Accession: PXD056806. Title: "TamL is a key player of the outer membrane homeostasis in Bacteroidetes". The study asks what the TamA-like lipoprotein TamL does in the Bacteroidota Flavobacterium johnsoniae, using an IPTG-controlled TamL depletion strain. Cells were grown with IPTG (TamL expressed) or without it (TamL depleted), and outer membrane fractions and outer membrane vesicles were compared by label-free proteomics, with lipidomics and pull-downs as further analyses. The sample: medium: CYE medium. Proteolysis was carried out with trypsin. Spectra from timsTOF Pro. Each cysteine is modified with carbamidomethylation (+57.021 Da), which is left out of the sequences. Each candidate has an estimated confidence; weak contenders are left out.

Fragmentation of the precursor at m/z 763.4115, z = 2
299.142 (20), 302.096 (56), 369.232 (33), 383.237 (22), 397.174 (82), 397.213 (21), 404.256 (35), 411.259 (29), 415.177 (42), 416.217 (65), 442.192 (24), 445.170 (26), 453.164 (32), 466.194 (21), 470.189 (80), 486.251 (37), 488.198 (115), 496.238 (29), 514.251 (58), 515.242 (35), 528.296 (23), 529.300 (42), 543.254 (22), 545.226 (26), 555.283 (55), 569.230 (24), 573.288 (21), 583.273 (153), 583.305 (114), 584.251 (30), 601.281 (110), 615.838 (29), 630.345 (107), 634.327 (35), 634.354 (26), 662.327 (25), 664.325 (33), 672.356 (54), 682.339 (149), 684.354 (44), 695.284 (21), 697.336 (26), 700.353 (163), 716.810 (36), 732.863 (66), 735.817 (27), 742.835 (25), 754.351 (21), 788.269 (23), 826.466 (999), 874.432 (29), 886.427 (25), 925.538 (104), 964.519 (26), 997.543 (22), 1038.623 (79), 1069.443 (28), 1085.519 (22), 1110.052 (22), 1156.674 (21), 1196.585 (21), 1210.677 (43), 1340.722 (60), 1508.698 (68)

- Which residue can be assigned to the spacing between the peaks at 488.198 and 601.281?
  The step is 113.083; leucine or isoleucine (L/I) has residue mass 113.084 and matches it.

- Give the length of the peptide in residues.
  15 residues long.

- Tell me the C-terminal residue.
  K, lysine.

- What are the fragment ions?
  [(826.466, "y8"), (700.353, "b7"), (583.273, "b6-H2O"), (682.339, "b7-H2O"), (488.198, "b5"), (601.281, "b6"), (630.345, "y6"), (925.538, "y9"), (470.189, "b5-H2O"), (1038.623, "y10"), (416.217, "y4"), (672.356, "a7"), (1210.677, "y12"), (529.300, "y5"), (411.259, "internal-PVTI"), (573.288, "a6")]

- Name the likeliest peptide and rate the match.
  - SVEGDLVPVTIGDPK (confidence 0.99)

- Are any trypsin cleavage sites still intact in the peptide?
  Zero.